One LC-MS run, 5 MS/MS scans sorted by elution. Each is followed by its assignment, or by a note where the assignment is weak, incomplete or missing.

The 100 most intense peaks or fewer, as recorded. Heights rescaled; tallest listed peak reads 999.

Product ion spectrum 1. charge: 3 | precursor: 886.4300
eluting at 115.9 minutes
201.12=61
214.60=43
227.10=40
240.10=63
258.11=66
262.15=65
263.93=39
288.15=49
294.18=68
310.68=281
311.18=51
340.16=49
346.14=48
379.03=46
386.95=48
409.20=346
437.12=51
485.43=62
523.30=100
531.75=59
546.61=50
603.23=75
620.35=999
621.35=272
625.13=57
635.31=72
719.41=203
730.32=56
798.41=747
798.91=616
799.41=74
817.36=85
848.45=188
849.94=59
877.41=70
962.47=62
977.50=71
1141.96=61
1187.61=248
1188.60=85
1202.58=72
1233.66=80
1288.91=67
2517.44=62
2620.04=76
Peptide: EQFDTLTPEPPVDPNQEVPPGPPR picked at isotope +1, probable, 90%
Explained peaks: y5 at 523.30, y5²⁺ at 262.15, y6 at 620.35, y6²⁺ at 310.68, y7 at 719.41, y11 at 1187.61, y15²⁺ at 798.41, b2 at 258.11, b2-H2O at 240.10, b5-H2O at 603.23, int. PE at 227.10, int. PPV at 294.18, int. PPVD at 409.20, y6²⁺+i at 311.18, y6+i at 621.35, y15²⁺+i at 798.91, y15²⁺+2i at 799.41

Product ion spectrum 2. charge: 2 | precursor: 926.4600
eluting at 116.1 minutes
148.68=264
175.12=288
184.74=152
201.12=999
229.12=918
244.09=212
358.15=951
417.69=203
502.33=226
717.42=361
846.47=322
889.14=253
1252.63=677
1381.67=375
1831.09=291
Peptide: DLEIQDYQESGATLIR picked at isotope +1, probable, 85%
Explained peaks: y1 at 175.12, y4 at 502.33, y7 at 717.42, y8 at 846.47, y11 at 1252.63, b2 at 229.12, b3 at 358.15, a2 at 201.12, int. QD at 244.09

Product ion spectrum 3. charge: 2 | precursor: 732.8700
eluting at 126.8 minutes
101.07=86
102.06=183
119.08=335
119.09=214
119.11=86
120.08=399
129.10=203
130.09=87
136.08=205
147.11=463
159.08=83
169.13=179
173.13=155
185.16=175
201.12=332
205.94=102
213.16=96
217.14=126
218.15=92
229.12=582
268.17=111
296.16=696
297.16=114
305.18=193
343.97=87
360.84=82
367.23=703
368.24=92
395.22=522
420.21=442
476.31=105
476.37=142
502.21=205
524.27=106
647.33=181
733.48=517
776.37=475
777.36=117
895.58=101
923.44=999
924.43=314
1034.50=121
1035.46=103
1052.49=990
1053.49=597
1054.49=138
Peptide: QALVEFENIDSAK picked at isotope +1, favoured, 80%; or Q[Deamidated]ALVEFENIDSAK, outside chance, 10%
The extra dalton could be deamidation or an isotope peak.
Explained peaks (top candidate): y1 at 147.11, y2 at 218.15, y3 at 305.18, y4 at 420.21, y6 at 647.33, y7 at 776.37, y8 at 923.44, y9 at 1052.49, y1-H2O at 129.10, y1-NH3 at 130.09, y2-NH3 at 201.12, y9-NH3 at 1035.46, b3-NH3 at 296.16, b4-NH3 at 395.22, b5-NH3 at 524.27, a1 at 101.07, int. SA at 159.08, int. LV-CO at 185.16, int. LV at 213.16, int. VE at 229.12, immonium E at 102.06, immonium F at 120.08, b3-NH3+i at 297.16

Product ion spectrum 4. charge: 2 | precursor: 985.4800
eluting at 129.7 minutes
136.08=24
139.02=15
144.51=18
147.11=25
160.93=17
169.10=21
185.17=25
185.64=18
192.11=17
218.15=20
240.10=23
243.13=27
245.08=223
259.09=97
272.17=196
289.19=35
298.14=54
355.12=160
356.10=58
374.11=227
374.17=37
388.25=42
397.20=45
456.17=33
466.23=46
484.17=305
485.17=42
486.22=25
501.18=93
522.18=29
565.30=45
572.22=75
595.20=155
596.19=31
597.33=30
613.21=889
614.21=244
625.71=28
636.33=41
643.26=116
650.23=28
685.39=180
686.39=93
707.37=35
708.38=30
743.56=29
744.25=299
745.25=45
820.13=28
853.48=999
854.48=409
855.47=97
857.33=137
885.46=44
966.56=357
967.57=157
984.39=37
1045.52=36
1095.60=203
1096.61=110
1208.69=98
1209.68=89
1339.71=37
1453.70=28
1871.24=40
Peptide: QQDEEMLELPAPAEVAAK picked at isotope +1, favoured, 75%; or Q[Deamidated]QDEEMLELPAPAEVAAK, outside chance, 15%
Explained peaks (top candidate): y1 at 147.11, y2 at 218.15, y3 at 289.19, y4 at 388.25, y7 at 685.39, y9 at 853.48, y10 at 966.56, y11 at 1095.60, y12 at 1208.69, y13 at 1339.71, b2-NH3 at 240.10, b3-NH3 at 355.12, b4-NH3 at 484.17, b5-NH3 at 613.21, b6-NH3 at 744.25, b7-NH3 at 857.33, int. PA at 169.10, int. LE at 243.13, int. DE at 245.08, int. EE at 259.09, int. PAE at 298.14, int. PAPAE at 466.23, b4-NH3+i at 485.17, b5-NH3+i at 614.21, y7+i at 686.39, y9+i at 854.48, y10+i at 967.57, y11+i at 1096.61

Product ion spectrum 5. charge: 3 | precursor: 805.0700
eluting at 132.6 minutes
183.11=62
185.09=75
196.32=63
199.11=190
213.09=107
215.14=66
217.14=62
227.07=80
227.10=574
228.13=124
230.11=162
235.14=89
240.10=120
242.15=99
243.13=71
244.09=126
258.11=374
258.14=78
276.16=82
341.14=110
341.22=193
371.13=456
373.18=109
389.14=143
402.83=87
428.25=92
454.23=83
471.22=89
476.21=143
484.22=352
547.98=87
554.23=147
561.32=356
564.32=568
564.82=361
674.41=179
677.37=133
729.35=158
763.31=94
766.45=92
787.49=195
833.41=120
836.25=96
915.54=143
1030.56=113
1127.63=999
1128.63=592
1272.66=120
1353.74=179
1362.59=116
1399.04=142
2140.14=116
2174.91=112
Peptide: EQMIQVQDSPEPDQLLATLEK picked at isotope +1, probable, 90%
Explained peaks: y2 at 276.16, y5 at 561.32, y6 at 674.41, y7 at 787.49, y8 at 915.54, y9 at 1030.56, y10 at 1127.63, y10²⁺ at 564.32, y12 at 1353.74, y12²⁺ at 677.37, b2 at 258.11, b6 at 729.35, y2-H2O at 258.14, y15-H2O²⁺ at 833.41, b2-H2O at 240.10, b3-H2O at 371.13, b4-H2O at 484.22, a2 at 230.11, int. SP at 185.09, int. PE-CO at 199.11, int. PD at 213.09, int. TL at 215.14, int. PE at 227.10, int. QV at 228.13, int. IQ at 242.15, int. LE at 243.13, int. QD at 244.09, int. PDQ at 341.14, int. IQV at 341.22, int. PDQL at 454.23, int. QVQD at 471.22, y10²⁺+i at 564.82, y10+i at 1128.63

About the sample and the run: Organism of origin: Homo sapiens. Proteomic profiling of human erythropoiesis, with erythroid cells differentiated in culture from umbilical cord blood progenitors and sampled at seven stages of differentiation. Proteins were quantified label-free across the differentiation time course. Conditions of this sample: material: cord blood-derived erythroid cells; method: label-free, Q Exactive. Proteins were cut into peptides with trypsin. MS2 fragmentation method: HCD.